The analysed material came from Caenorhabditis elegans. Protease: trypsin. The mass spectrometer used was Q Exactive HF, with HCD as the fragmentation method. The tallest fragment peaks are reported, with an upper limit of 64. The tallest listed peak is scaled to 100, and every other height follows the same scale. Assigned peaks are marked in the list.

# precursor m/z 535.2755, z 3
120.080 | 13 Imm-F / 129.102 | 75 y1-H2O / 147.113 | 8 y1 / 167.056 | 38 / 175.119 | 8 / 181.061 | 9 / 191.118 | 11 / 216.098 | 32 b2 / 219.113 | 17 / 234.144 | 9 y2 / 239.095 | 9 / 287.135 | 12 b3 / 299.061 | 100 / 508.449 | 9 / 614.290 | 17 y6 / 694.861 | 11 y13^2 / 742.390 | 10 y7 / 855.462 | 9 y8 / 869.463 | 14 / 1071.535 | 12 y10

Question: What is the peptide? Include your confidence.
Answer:
1) SQAFVSELKGHDASK (very strong)

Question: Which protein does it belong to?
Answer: Malate dehydrogenase, mitochondrial (mdh-2, O02640), residues 181 to 195.

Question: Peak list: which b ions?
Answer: b2 and b3.

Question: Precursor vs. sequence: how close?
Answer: Calculated m/z: 535.2740; error: +2.8 ppm.

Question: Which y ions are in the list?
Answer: y1, y2, y6, y7, y8, y10 and y13.